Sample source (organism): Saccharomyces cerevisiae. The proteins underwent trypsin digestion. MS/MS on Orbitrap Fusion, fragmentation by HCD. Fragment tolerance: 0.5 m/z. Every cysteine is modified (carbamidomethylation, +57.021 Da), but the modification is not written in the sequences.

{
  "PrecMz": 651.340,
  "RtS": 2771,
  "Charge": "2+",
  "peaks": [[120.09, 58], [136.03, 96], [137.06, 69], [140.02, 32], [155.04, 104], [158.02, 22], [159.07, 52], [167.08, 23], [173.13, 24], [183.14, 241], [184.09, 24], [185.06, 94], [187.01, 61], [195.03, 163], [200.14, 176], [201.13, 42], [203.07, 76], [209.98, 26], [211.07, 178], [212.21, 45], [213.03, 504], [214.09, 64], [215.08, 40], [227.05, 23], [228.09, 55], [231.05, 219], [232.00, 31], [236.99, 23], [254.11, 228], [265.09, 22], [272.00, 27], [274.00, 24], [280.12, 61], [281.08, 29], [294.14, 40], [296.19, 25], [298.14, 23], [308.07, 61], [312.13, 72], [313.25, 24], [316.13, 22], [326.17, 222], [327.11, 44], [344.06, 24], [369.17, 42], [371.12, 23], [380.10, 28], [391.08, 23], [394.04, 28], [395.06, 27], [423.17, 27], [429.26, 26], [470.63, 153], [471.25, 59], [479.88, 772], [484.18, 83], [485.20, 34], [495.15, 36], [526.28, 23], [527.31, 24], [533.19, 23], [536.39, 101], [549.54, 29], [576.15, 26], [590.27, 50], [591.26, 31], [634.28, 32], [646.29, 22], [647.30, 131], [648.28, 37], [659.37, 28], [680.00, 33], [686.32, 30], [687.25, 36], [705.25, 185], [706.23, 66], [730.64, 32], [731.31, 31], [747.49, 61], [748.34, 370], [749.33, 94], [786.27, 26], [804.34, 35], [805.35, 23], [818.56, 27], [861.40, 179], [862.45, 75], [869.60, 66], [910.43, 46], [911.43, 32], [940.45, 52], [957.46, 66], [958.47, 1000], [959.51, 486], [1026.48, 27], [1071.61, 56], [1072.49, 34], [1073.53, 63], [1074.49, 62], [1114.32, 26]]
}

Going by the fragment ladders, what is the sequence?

Precursor at m/z 651.340 and 2+, hence neutral mass 1300.665 Da.

y series, read from the C-terminus, starting from water plus a proton (19.018):
y? 155.04: +136.02 = a gap, not read here
y? 254.11: +99.07 = V
y? 369.17: +115.06 = D
y? 484.18: +115.01 = D
y? 647.30: +163.12 = Y
y? 748.34: +101.04 = T
y? 861.40: +113.06 = L/I
y? 958.47: +97.07 = P
y? 1071.61: +113.14 = L/I
From: last y ion; to: whole peptide (MH+); difference: 230.06 = a gap, perhaps D + D, or E + T, or M + V

b ladder, read from the N-terminal end, beginning with a proton (1.007):
b2 231.05: +230.04 = a gap, perhaps D + D, or E + T, or M + V
b3 344.06: +113.01 = L/I

Putting the steps together: <gap 230.04>LPLTYDDV<gap 136.02>. This is not a full sequence. Read L as L or I.

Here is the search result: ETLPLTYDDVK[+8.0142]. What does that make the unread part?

230.04 Da is ET, whose residues add up to 230.090.
136.02 Da is K[+8.0142], whose residues add up to 136.109.
The peptide's calculated mass is 1300.664 Da.

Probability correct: 0.99
Ions assigned:
- y1 +K[+8.0142], 155.04
- y2 +V, 254.11
- y3 +D, 369.17
- y4 +D, 484.18
- y5 +Y, 647.30
- y6 +T, 748.34
- y7 +L, 861.40
- y8 +P, 958.47
- y8++, 479.88
- y9 +L, 1071.61
- b2 +ET, 231.05
- b3 +L, 344.06
- y6-NH3, 731.31
- y8-H2O, 940.45
- b2-H2O, 213.03
- b3-H2O, 326.17
- b4-H2O, 423.17
- a2, 203.07
- a3, 316.13
- y9++ or b5-H2O, 536.39
- immonium Y, 136.03
- y4 M+1, 485.20
- y5 M+1, 648.28
- y6 M+1, 749.33
- y7 M+1, 862.45
- y8 M+1, 959.51
- y9 M+1, 1072.49